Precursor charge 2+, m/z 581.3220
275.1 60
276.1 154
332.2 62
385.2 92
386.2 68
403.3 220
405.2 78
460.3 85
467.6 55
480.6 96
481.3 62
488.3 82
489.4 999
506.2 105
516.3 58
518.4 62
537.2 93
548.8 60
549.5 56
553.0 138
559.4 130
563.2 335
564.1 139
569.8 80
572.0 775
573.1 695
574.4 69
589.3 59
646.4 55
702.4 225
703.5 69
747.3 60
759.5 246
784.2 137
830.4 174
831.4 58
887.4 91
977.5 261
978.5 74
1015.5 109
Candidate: AIFQEGIQQK [secure, 99%]
Modified residues: none
Chemical formula: C52H84N14O16
Calculated mass: 1160.6190 Da
Matched intensity: 58%
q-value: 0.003
Observed mass: 1160.629 Da
Cleavage: one end was not made by the enzyme
Ions assigned: 275.1 y(2)+ | 403.3 y(3)+ | 516.3 y(4)+ | 702.4 y(6)+ | 830.4 y(7)+ | 977.5 y(8)+ | 489.4 y(8)++ | 332.2 b(3)+ | 460.3 b(4)+ | 589.3 b(5)+ | 646.4 b(6)+ | 759.5 b(7)+ | 887.4 b(8)+ | 1015.5 b(9)+ | 385.2 y(3)-H2O+ | 572.0 parent-H2O++ | 703.5 y(6)+ M+1 | 831.4 y(7)+ M+1 | 978.5 y(8)+ M+1

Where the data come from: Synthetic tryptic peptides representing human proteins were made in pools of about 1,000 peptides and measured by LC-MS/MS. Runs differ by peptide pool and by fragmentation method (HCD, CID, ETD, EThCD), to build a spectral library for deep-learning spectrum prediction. Conditions of this sample: run type: standard; material: synthetic tryptic peptide pool. Tandem mass spectra were obtained on Orbitrap Fusion ETD by means of CID fragmentation. Fragment masses are of low resolution, good to about 0.5 m/z. The peptides are synthetic standards.